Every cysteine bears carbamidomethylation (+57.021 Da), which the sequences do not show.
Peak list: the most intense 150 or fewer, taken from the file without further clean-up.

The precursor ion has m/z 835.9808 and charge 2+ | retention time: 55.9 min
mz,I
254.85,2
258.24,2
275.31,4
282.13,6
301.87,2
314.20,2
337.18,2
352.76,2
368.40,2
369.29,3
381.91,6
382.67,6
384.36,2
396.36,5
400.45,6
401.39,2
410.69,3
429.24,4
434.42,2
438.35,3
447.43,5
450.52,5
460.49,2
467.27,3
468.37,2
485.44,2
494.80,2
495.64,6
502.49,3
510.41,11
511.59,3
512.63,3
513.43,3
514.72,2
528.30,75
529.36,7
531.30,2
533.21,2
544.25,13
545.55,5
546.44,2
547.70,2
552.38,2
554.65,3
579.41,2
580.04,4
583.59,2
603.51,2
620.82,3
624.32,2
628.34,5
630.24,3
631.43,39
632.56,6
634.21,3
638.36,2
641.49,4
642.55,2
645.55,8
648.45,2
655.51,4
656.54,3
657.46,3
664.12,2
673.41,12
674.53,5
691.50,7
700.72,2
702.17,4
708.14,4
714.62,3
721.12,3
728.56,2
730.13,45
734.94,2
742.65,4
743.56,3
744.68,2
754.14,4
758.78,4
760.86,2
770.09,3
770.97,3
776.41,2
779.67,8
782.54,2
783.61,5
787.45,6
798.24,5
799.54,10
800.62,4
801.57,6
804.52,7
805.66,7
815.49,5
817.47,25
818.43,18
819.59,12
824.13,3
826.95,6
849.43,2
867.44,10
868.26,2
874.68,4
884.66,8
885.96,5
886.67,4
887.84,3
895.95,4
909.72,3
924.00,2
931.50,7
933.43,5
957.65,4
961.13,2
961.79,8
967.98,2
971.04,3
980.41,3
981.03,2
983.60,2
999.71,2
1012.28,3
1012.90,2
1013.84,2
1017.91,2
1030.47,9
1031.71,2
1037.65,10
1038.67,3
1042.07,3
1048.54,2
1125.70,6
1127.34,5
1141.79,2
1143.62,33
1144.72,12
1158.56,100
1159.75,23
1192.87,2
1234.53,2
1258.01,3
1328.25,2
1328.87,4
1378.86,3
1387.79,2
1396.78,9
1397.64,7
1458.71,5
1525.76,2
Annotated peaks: 528.30 (y(5)); 641.49 (y(6) +I); 804.52 (y(7) +Y); 933.43 (y(8) +E); 1158.56 (y(10) +PK); 1458.71 (y(14)); 730.13 (y(14)^2); 867.44 (b(9)); 1030.47 (b(10) +Y); 1143.62 (b(11) +I); 1396.78 (b(14) +PGV); 510.41 (y(5)-H2O); 787.45 (y(7)-NH3); 849.43 (b(9)-H2O); 1125.70 (b(11)-H2O); 511.59 (y(5)-H2O iso1); 529.36 (y(5) iso1); 642.55 (y(6) iso1); 868.26 (b(9) iso1); 1144.72 (b(11) iso1); 1159.75 (y(10) iso1); 1397.64 (b(14) iso1)
ID: IVGGSVPKEYIPGVQK (99%)
Formula: C77H127N19O22 | Monoisotopic mass: 1669.9403 Da | Precursor error: +4.0 ppm | Explained intensity: 41% | Cleavages seen: 7 of 15 | Taxon: Rhizobium leguminosarum | Neutral mass: 1669.947 Da | Stretches of unproven order: I1-V2, G3-V6, P7-K8, P12-V14, Q15-K16

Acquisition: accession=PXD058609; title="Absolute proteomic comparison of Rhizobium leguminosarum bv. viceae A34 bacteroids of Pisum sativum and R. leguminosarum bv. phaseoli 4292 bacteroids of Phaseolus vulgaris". Recorded for this sample: material: root nodule bacteroids. Peptides were generated by digestion with trypsin. MS/MS on LTQ Orbitrap, fragmentation by CID. Fragment tolerance: 0.5 m/z.